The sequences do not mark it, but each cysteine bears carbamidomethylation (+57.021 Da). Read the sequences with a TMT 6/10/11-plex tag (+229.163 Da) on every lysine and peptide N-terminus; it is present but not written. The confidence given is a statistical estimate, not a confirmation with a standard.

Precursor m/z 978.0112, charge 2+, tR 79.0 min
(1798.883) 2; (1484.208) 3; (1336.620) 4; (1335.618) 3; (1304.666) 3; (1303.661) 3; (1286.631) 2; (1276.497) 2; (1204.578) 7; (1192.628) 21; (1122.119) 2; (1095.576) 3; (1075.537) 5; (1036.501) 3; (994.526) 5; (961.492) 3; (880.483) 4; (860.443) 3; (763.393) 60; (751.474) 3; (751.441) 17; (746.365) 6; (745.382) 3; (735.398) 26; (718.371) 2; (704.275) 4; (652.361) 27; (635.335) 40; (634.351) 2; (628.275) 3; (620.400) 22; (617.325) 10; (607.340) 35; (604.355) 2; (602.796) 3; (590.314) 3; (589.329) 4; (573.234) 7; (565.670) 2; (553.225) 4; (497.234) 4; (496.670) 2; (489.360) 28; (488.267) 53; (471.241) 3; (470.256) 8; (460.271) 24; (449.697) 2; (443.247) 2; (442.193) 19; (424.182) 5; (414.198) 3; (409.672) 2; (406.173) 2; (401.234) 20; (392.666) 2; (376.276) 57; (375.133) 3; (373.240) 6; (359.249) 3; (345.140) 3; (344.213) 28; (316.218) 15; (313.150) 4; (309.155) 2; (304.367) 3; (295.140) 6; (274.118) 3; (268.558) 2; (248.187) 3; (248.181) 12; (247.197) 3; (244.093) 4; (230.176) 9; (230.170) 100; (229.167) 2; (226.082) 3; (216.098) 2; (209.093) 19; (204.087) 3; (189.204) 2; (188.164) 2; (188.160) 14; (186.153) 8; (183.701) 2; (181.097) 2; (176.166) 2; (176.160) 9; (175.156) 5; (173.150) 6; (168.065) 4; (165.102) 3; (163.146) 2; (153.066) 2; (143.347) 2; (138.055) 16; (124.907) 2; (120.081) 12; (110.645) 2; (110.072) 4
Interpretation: NGSFQPTNEMMLK, secure, 99%
Modified residues: only the fixed ones
Elemental formula: C79[13C]8H141N19[15N]2O25S2
Mass error: +1.0 ppm
Explained intensity: 74%
Backbone bonds with an ion: 12 of 12
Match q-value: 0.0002
Taxon: Homo sapiens
Precursor neutral mass: 1954.008 Da
Stretches of unproven order: none
Assignments: y1 = 376.276 | y2 = 489.360 | y3 = 620.400 | y4 = 751.441 | y5 = 880.483 | y6 = 994.526 | y7 = 1095.576 | y8 = 1192.628 | b1 = 344.213 | b2 = 401.234 | b3 = 488.267 | b4 = 635.335 | b5 = 763.393 | b6 = 860.443 | b7 = 961.492 | b8 = 1075.537 | b9 = 1204.578 | b10 = 1335.618 | y1-NH3 = 359.249 | y9-NH3 = 1303.661 | b3-H2O = 470.256 | b3-NH3 = 471.241 | b4-H2O = 617.325 | b5-H2O = 745.382 | b5-NH3 = 746.365 | a1 = 316.218 | a2 = 373.240 | a3 = 460.271 | a4 = 607.340 | a5 = 735.398 | int. TN = 216.098 | int. NE-H2O = 226.082 | int. NE = 244.093 | int. PTN-H2O = 295.140 | int. PTN = 313.150 | int. TNE = 345.140 | int. NEM = 375.133 | int. PTNE = 442.193 | int. PTNEM = 573.234 | int. PTNEMM = 704.275 | imm. F = 120.081 | whole tag = 230.170 | y9-NH3 M+1 = 1304.666 | b10 M+1 = 1336.620

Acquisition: The sample was sourced from Homo sapiens. The proteins underwent trypsin digestion. Which instrument and fragmentation? Q Exactive HF and HCD.